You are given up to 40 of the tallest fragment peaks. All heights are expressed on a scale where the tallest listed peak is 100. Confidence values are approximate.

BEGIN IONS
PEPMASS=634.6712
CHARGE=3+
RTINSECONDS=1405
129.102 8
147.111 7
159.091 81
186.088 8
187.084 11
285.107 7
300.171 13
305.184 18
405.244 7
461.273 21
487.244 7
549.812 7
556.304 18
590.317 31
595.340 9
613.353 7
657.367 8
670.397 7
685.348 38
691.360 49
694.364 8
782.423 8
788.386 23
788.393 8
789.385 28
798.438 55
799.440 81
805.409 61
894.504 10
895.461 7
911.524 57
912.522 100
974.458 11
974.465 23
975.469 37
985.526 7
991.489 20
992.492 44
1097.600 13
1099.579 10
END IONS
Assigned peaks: 147.111: y(1) +K | 305.184: y(3) +SA | 461.273: y(5) +GV | 590.317: y(6) +E | 691.360: y(7) +T | 805.409: y(8) +N | 991.489: y(9) +W | 186.088: b(2) +AN | 556.304: b(5) +EKL | 685.348: b(6) +E | 798.438: b(7) +I | 911.524: b(8) +L | 1097.600: b(9) +W | 129.102: y(1)-H2O | 788.386: y(8)-NH3 | 974.458: y(9)-NH3 | 487.244: y(9)-H2O^2+ | 894.504: b(8)-NH3 | 300.171: internal-LW | 159.091: W immonium
Likeliest peptide: ANEKLEILWNTEGVSAK (almost certain)
PTMs: none
Share of listed intensity explained: 57%
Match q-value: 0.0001

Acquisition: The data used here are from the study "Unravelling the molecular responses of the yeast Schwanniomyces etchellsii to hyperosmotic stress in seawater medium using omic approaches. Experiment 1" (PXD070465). Sample details: organism: Schwanniomyces etchellsii; strain: CECT 11406; material: yeast cells. Proteins were proteolysed with trypsin. The measurements were made on TripleTOF 6600+.